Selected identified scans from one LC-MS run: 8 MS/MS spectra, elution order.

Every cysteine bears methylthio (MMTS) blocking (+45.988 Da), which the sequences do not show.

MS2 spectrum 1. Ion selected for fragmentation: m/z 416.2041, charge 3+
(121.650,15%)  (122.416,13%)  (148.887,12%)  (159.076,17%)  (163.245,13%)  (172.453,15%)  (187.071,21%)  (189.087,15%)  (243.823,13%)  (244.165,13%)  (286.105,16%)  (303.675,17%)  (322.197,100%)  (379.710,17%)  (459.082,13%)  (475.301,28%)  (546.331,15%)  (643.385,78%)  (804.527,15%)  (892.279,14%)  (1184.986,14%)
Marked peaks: 475.301 (y4) | 546.331 (y5 +A) | 643.385 (y6 +P) | 322.197 (y6²⁺) | 379.710 (y7²⁺ +D) | 159.076 (int(GE-CO)) | 187.071 (int(GE)) | 189.087 (int(TS))
Call: GGGETSDPAATKR [90%]

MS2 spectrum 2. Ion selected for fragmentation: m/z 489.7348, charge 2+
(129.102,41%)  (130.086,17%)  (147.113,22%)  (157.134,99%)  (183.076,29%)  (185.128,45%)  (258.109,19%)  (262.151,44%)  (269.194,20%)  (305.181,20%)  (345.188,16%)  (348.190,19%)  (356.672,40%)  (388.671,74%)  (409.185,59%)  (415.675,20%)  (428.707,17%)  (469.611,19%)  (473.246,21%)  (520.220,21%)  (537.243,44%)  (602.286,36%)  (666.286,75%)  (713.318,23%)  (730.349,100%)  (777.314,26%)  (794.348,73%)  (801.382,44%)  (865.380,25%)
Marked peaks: 262.151 (y2 +SR) | 409.185 (y3 +M[+15.9949]) | 537.243 (y4 +Q) | 666.286 (y5 +E) | 794.348 (y6 +Q) | 865.380 (y7 +A) | 185.128 (b2 +LA) | 345.188 (y3-CH4SO) | 473.246 (y4-CH4SO) | 520.220 (y4-NH3) | 602.286 (y5-CH4SO) | 730.349 (y6-CH4SO) | 777.314 (y6-NH3) | 388.671 (y6-H2O²⁺) | 801.382 (y7-CH4SO) | 157.134 (a2) | 258.109 (int(QE))
Call: LAQEQM[+15.9949]SR [99%]

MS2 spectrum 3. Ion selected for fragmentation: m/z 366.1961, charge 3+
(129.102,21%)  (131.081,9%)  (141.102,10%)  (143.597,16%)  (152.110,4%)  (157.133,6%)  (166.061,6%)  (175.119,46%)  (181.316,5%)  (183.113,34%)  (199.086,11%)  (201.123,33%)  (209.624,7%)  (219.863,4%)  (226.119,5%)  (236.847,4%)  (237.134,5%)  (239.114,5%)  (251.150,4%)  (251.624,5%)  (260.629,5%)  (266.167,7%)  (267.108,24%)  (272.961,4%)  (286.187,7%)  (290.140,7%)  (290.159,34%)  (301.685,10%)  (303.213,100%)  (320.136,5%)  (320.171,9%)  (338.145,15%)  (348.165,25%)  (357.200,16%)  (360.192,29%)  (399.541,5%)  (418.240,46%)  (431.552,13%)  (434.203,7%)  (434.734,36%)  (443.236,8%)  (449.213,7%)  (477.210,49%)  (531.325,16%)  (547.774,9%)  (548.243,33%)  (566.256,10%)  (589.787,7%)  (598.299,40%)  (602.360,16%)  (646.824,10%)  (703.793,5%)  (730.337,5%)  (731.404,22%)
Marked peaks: 175.119 (y1 +R) | 303.213 (y2 +K) | 152.110 (y2²⁺) | 418.240 (y3 +D) | 209.624 (y3²⁺) | 531.325 (y4 +L) | 266.167 (y4²⁺) | 602.360 (y5 +A) | 301.685 (y5²⁺) | 731.404 (y6 +E) | 434.734 (y7²⁺ +H) | 290.159 (y7³⁺) | 566.256 (b5) | 286.187 (y2-NH3) | 143.597 (y2-NH3²⁺) | 357.200 (y6-H2O²⁺) | 348.165 (b3-H2O) | 477.210 (b4-H2O) | 548.243 (b5-H2O) | 201.123 (a2) | 360.192 (precursor-H2O³⁺) | 237.134 (int(VH)) | 239.114 (int(HE-CO)) | 267.108 (int(HE)) | 320.136 (int(HEA-H2O)) | 338.145 (int(HEA))
Call: EVHEALDKR [99%]

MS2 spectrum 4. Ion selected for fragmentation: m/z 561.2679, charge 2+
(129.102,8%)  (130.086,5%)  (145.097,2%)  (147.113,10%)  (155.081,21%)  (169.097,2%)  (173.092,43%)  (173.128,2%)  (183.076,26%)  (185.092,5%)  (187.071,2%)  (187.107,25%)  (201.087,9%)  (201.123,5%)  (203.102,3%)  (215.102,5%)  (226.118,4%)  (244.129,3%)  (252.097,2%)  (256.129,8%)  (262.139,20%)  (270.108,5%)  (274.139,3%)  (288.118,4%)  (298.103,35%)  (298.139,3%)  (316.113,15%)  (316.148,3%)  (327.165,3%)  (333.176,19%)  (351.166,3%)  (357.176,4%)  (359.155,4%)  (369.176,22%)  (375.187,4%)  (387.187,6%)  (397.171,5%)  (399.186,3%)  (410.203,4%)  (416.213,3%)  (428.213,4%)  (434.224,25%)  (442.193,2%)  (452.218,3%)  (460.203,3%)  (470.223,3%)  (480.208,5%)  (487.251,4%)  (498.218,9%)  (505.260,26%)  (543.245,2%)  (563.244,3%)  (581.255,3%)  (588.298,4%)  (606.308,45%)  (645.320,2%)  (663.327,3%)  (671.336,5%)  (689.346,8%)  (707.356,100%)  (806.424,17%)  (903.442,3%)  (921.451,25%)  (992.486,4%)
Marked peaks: 147.113 (y1 +K) | 262.139 (y2 +D) | 333.176 (y3 +A) | 434.224 (y4 +T) | 505.260 (y5 +A) | 606.308 (y6 +T) | 707.356 (y7 +T) | 806.424 (y8 +V) | 921.451 (y9 +D) | 992.486 (y10 +A) | 201.087 (b2 +EA) | 316.113 (b3 +D) | 129.102 (y1-H2O) | 130.086 (y1-NH3) | 244.129 (y2-H2O) | 316.148 (y3-NH3) | 416.213 (y4-H2O) | 487.251 (y5-H2O) | 588.298 (y6-H2O) | 689.346 (y7-H2O) | 903.442 (y9-H2O) | 183.076 (b2-H2O) | 298.103 (b3-H2O) | 397.171 (b4-H2O) | 498.218 (b5-H2O) | 173.092 (a2) | 288.118 (a3) | 173.128 (int(VT-CO)) | 185.092 (int(TT-H2O)) | 187.071 (int(AD)) | 187.107 (int(DV-CO)) | 201.123 (int(VT)) | 203.102 (int(TT)) | 215.102 (int(DV)) | 256.129 (int(TTA-H2O)) | 274.139 (int(TTA)) | 359.155 (int(ATAD)) | 375.187 (int(TTAT)) | 387.187 (int(ADVT))
Call: EADVTTATADK [99%]

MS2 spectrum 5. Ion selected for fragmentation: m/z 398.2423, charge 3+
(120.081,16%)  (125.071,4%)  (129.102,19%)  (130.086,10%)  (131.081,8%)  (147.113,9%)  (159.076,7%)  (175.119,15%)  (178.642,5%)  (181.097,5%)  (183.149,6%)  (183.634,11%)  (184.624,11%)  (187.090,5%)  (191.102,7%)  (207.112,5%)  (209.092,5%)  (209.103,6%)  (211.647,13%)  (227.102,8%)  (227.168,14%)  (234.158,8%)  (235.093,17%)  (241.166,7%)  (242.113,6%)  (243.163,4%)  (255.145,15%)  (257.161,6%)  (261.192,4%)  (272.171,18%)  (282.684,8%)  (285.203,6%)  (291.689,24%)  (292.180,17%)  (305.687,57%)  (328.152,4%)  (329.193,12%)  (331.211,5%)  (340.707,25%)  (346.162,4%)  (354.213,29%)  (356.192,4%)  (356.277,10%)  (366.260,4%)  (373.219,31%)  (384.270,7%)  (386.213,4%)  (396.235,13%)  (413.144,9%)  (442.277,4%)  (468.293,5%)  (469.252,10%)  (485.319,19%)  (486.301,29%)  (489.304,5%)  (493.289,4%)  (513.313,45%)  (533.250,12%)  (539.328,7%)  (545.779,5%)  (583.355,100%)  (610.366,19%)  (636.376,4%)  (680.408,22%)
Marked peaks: 175.119 (y1 +R) | 272.171 (y2 +P) | 373.219 (y3 +T) | 486.301 (y4 +I) | 583.355 (y5 +P) | 292.180 (y5²⁺) | 680.408 (y6 +P) | 340.707 (y6²⁺) | 285.203 (b2 +RK) | 384.270 (b3 +V) | 513.313 (b4 +E) | 257.161 (b4²⁺) | 610.366 (b5 +P) | 305.687 (b5²⁺) | 354.213 (b6²⁺ +P) | 255.145 (y2-NH3) | 356.192 (y3-NH3) | 468.293 (y4-H2O) | 366.260 (b3-H2O) | 183.634 (b3-H2O²⁺) | 356.277 (a3) | 485.319 (a4) | 209.092 (int(EP-H2O)) | 227.102 (int(EP))
Call: RKVEPPITPR [99%]

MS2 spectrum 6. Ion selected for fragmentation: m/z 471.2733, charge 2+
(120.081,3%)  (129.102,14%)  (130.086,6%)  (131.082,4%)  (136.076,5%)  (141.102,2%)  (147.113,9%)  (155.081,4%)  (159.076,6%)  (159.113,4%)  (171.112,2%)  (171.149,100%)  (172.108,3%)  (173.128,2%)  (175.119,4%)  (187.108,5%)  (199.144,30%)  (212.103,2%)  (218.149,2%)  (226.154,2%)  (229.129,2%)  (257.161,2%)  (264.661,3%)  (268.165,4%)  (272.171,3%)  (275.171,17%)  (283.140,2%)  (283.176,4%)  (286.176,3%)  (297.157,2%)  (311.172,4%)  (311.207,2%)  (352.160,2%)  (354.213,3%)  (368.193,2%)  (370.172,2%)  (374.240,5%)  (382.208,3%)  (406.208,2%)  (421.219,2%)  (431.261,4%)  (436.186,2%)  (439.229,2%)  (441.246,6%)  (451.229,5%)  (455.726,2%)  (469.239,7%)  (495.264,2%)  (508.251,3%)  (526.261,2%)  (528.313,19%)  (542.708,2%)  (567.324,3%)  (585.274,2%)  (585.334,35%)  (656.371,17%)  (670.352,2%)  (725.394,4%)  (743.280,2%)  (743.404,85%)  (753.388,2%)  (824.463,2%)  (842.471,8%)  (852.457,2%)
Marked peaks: 147.113 (y1 +K) | 218.149 (y2 +A) | 275.171 (y3 +G) | 374.240 (y4 +V) | 431.261 (y5 +G) | 528.313 (y6 +P) | 264.661 (y6²⁺) | 585.334 (y7 +G) | 656.371 (y8 +A) | 743.404 (y9 +S) | 842.471 (y10 +V) | 199.144 (b2 +VV) | 286.176 (b3 +S) | 129.102 (y1-H2O) | 130.086 (y1-NH3) | 257.161 (y3-H2O) | 725.394 (y9-H2O) | 824.463 (y10-H2O) | 268.165 (b3-H2O) | 171.149 (a2) | 131.082 (int(SA-CO)) | 155.081 (int(GP)) | 159.076 (int(SA)) | 159.113 (int(VS-CO)) | 187.108 (int(VS)) | 212.103 (int(GPG)) | 283.140 (int(AGPG)) | 311.172 (int(GPGV)) | 382.208 (int(PGVGA))
Call: VVSAGPGVGAK [99%]

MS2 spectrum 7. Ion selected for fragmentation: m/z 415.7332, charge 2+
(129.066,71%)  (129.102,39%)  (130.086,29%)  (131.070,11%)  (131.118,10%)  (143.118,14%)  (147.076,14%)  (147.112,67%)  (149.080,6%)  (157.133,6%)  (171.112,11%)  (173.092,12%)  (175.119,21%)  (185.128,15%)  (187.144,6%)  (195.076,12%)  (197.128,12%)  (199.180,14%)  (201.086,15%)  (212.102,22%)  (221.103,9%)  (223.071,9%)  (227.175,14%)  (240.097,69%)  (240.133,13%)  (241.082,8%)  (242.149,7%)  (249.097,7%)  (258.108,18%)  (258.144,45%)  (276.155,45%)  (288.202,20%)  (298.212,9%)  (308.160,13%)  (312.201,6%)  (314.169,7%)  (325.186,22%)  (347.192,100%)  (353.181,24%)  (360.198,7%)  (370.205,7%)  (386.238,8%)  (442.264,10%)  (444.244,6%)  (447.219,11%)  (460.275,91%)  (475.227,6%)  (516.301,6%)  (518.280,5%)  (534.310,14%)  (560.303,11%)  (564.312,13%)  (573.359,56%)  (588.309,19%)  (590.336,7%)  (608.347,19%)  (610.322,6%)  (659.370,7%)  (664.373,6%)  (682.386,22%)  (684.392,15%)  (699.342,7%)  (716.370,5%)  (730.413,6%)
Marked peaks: 147.112 (y1 +K) | 276.155 (y2 +E) | 347.192 (y3 +A) | 460.275 (y4 +L) | 573.359 (y5 +I) | 258.108 (b2 +EQ) | 129.102 (y1-H2O) | 130.086 (y1-NH3) | 258.144 (y2-H2O) | 442.264 (y4-H2O) | 684.392 (y6-NH3) | 240.097 (b2-H2O) | 241.082 (b2-NH3) | 353.181 (b3-H2O) | 157.133 (int(LA-CO)) | 173.092 (int(AE-CO)) | 185.128 (int(LA)) | 199.180 (int(IL-CO)) | 201.086 (int(AE)) | 227.175 (int(IL)) | 242.149 (int(QI)) | 298.212 (int(ILA)) | 314.169 (int(LAE))
Call: EQILAEK [98%]

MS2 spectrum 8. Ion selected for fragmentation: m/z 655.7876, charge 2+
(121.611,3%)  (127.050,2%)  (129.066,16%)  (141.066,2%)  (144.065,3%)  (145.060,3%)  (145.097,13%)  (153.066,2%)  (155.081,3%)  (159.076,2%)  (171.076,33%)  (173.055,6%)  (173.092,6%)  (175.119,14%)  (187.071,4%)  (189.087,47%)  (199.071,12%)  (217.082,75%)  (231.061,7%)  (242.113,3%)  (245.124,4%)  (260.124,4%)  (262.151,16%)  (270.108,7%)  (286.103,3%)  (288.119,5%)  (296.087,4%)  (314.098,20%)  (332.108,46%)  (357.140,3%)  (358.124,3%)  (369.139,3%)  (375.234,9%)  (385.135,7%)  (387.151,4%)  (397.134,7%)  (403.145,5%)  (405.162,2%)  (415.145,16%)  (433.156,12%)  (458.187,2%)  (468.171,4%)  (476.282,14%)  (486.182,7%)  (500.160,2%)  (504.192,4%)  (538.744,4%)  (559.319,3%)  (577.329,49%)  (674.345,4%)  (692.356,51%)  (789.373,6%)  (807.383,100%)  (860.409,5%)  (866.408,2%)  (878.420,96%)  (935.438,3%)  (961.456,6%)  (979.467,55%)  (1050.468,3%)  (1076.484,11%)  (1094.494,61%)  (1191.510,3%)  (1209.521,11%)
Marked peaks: 175.119 (y1 +R) | 262.151 (y2 +S) | 375.234 (y3 +L) | 476.282 (y4 +T) | 577.329 (y5 +T) | 692.356 (y6 +D) | 807.383 (y7 +D) | 878.420 (y8 +A) | 979.467 (y9 +T) | 1094.494 (y10 +D) | 1209.521 (y11 +D) | 217.082 (b2 +TD) | 332.108 (b3 +D) | 433.156 (b4 +T) | 504.192 (b5 +A) | 245.124 (y2-NH3) | 559.319 (y5-H2O) | 674.345 (y6-H2O) | 789.373 (y7-H2O) | 860.409 (y8-H2O) | 961.456 (y9-H2O) | 1076.484 (y10-H2O) | 538.744 (y10-H2O²⁺) | 1191.510 (y11-H2O) | 199.071 (b2-H2O) | 314.098 (b3-H2O) | 415.145 (b4-H2O) | 486.182 (b5-H2O) | 189.087 (a2) | 405.162 (a4) | 145.097 (int(TA-CO)) | 155.081 (int(TA-H2O)) | 159.076 (int(AD-CO)) | 173.092 (int(TA)) | 187.071 (int(AD)) | 231.061 (int(DD)) | 270.108 (int(DTA-H2O)) | 288.119 (int(DTA)) | 403.145 (int(DDTA))
Call: TDDTADDTTLSR [99%]

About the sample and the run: Material from Marchantia polymorpha was analysed. The protein sample was treated with trypsin for digestion. For these measurements the instrument was Orbitrap Exploris 480 and fragmentation was done by HCD.